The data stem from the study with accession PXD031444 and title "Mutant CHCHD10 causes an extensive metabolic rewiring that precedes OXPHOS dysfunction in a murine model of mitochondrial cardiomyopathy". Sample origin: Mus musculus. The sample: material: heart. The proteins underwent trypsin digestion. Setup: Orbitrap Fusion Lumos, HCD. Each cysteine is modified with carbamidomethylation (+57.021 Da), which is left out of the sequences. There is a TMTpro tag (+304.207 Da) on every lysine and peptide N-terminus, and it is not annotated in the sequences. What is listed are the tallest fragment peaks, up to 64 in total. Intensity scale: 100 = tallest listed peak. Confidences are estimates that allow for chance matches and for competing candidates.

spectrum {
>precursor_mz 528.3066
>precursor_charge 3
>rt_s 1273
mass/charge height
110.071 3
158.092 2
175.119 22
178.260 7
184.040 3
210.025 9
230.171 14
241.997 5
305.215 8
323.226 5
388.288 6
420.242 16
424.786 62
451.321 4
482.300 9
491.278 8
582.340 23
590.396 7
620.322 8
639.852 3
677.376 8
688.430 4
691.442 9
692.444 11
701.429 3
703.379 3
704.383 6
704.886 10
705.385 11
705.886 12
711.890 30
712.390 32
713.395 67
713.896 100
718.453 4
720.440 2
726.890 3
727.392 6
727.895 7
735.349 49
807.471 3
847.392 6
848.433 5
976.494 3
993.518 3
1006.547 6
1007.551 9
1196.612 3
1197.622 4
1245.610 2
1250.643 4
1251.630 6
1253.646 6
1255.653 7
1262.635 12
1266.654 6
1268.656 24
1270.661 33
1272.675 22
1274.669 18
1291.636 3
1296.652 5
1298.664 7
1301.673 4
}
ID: DAEDLQKR
Probability correct: 0.99
Lower-ranked matches: nothing close
PTMs: only the fixed ones; Molecular formula: C55[13C]14H117N15[15N]4O22; Monoisotopic mass: 1581.8972 Da; Precursor mass error: +0.5 ppm; Protein match: Apolipoprotein E (Apoe, P08226); Neutral mass: 1581.898 Da; Order not shown by the fragments: none
Peaks accounted for:
158.092 → y1-NH3
175.119 → y1
305.215 → tag ion
420.242 → b1
424.786 → y4 2+
482.300 → y5 2+
491.278 → b2
582.340 → y7 2+
590.396 → y2-NH3
620.322 → b3
718.453 → y3-NH3
735.349 → b4
848.433 → b5
976.494 → b6